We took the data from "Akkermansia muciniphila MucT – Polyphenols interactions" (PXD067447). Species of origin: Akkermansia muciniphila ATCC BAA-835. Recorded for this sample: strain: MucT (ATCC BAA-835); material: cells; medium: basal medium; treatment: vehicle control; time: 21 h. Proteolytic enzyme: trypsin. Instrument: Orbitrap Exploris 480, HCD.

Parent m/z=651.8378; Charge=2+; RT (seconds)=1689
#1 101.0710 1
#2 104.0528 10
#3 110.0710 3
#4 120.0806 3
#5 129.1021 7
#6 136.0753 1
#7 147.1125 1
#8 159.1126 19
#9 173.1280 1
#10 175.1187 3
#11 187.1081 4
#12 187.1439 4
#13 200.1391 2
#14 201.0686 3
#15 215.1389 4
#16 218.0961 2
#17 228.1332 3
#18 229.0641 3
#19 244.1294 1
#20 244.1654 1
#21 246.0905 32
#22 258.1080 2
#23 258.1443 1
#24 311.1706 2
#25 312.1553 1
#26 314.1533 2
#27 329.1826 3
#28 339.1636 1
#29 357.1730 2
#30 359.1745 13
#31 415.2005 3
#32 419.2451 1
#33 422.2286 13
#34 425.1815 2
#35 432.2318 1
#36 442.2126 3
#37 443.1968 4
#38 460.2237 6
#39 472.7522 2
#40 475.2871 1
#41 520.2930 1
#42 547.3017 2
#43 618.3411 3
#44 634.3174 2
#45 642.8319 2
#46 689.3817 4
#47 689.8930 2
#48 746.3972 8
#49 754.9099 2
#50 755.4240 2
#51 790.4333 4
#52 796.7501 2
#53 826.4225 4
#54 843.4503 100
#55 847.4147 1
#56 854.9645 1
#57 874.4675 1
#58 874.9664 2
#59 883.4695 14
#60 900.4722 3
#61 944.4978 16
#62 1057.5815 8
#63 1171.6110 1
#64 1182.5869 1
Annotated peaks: 843.4503: y8; 246.0905: b2; 944.4978: y9; 359.1745: b3; 422.2286: y8^2; 104.0528: imm. M; 746.3972: y7; 1057.5815: y10; 460.2237: b4; 443.1968: b4-NH3; 215.1389: internal-LT; 187.1439: internal-LT-CO; 689.3817: y6; 826.4225: y8-NH3; 175.1187: y1; 442.2126: b4-H2O; 618.3411: y5; 229.0641: b2-NH3; 329.1826: internal-NLT; 228.1332: internal-NL; 311.1706: internal-NLT-H2O; 547.3017: y4; 472.7522: y9^2; 642.8319: parent-H2O^2; 200.1391: internal-NL-CO; 218.0961: a2; 101.0710: imm. Q; 419.2451: y3; 520.2930: y10-H2O^2
Best match: MNLTPGAAQMLR, secure, 99%
Monoisotopic mass: 1301.6584 Da
Bonds covered: 9 of 11
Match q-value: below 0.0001
Protein match: PDZ/DHR/GLGF domain protein (Amuc_1844, B2UN50)
Protein positions: 220-231
Species: Akkermansia muciniphila